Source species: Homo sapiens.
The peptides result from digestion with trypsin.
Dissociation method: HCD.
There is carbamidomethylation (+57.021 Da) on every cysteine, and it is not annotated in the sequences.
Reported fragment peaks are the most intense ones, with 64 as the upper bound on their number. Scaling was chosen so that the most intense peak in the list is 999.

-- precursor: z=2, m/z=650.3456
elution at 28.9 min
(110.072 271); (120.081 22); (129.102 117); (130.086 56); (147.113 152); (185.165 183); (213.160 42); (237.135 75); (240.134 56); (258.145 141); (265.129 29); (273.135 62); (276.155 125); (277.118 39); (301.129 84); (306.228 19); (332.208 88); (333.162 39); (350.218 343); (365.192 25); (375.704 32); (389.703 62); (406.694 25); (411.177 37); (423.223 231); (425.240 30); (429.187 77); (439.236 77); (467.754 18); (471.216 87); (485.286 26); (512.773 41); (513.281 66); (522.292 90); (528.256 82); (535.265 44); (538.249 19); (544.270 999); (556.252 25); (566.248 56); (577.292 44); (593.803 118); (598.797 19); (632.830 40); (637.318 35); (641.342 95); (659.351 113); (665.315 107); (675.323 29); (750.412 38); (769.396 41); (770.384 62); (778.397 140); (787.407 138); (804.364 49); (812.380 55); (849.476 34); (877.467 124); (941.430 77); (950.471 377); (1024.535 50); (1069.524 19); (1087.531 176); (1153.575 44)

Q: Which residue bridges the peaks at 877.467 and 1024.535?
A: gap=147.068; residue=phenylalanine (F); residue mass=147.068

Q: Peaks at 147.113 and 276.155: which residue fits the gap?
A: The two peaks differ by 129.042; this matches glutamine (Q) with deamidation, residue mass 129.043.

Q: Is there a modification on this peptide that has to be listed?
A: Yes, this peptide carries deamidation on Q9.

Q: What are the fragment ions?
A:
y1 +K 147.113
y2 +Q[+0.9840] 276.155
y3 +F 423.223
y4 +V 522.292
y5 +H 659.351
y6 +Q 787.407
y7 +Y 950.471
y8 +H 1087.531
y8 2+ 544.270
y9 2+ +V 593.803
b2 +LV 213.160
b3 +H 350.218
b4 +Y 513.281
b5 +Q 641.342
b6 +H 778.397
b6 2+ 389.703
b7 +V 877.467
b7 2+ 439.236
b8 +F 1024.535
b8 2+ 512.773
b9 +Q[+0.9840] 1153.575
b9 2+ 577.292
y1-H2O 129.102
y1-NH3 130.086
y2-H2O 258.145
y6-NH3 770.384
b3-H2O 332.208
a2 185.165
a4 485.286
a7 849.476
int(VH) 237.135
int(HY-CO) 273.135
int(FQ[+0.9840]) 277.118
int(HY) 301.129
int(QHV) 365.192
int(HYQ) 429.187
int(VHYQ) 528.256
int(HYQH) 566.248
imm(H) 110.072
imm(F) 120.081

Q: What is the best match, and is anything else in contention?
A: LVHYQHVFQ[+0.9840]K
Assignment confidence: very high, 99%

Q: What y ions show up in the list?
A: y1, y2, y3, y4, y5, y6, y7, y8 and y9.

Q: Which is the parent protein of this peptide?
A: Calpain-13 (CAPN13, Q6MZZ7), residues 570 to 579.